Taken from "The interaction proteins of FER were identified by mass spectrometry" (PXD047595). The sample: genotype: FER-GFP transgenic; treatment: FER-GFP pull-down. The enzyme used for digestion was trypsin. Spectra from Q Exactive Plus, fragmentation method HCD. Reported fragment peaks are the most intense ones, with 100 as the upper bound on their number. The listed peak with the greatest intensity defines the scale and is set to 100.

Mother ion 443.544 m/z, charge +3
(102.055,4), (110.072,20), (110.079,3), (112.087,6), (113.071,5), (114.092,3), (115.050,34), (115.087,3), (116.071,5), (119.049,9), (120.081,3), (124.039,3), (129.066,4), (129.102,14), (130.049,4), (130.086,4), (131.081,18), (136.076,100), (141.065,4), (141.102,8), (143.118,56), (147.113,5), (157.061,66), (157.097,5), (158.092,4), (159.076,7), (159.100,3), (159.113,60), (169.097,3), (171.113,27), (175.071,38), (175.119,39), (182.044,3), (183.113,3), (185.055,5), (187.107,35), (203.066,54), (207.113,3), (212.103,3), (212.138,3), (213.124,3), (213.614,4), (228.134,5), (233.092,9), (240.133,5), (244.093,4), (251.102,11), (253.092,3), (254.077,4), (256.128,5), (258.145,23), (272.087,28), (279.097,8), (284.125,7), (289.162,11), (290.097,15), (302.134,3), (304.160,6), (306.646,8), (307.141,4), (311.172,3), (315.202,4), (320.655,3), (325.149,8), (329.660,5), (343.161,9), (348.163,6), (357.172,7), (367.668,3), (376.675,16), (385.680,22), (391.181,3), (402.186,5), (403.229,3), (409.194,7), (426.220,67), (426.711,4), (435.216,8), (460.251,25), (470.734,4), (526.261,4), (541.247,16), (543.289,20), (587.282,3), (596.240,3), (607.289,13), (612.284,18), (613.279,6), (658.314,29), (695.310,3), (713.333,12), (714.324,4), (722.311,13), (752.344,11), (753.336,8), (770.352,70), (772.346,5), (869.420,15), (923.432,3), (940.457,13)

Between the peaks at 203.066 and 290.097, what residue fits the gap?
Measured gap 87.031 versus residue mass 87.032: a match to serine (S).

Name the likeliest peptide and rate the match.
- SDSVAVGTADHNR (confident)

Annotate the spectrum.
Imm-H = 110.072, Imm-R-17 = 112.087, int. VG-28 = 129.102, int. GT-28 = 131.081, int. GT-18 = 141.065, int. VA-28 = 143.118, int. VG = 157.097, y1-17 = 158.092, int. GT = 159.076, int. SV-28 = 159.113, int. SV-18 = 169.097, int. VA = 171.113, a2 = 175.071, y1 = 175.119, b2-18 = 185.055, int. SV = 187.107, b2 = 203.066, y3^2 = 213.614, int. AVG = 228.134, int. SVA-18 = 240.133, int. DH = 253.092, int. SVA = 258.145, b3-18 = 272.087, int. DSV-18 = 284.125, y2 = 289.162, b3 = 290.097, int. DSV = 302.134, y5^2 = 306.646, y6-18^2 = 348.163, y6^2 = 357.172, y7-18^2 = 376.675, y7^2 = 385.680, y3-17 = 409.194, y3 = 426.220, y8^2 = 435.216, y9^2 = 470.734, y4 = 541.247, y5 = 612.284, y6 = 713.333, y7-18 = 752.344, y7 = 770.352, y8 = 869.420, y9-17 = 923.432, y9 = 940.457

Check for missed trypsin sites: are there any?
Missed cleavages: none.

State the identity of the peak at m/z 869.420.
The peak at m/z 869.420 is assigned to y8, which represents the last 8 residues (VGTADHNR), charge 1+.

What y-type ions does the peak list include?
y1, y2, y3, y4, y5, y6, y7, y8 and y9.

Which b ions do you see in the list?
b2 and b3.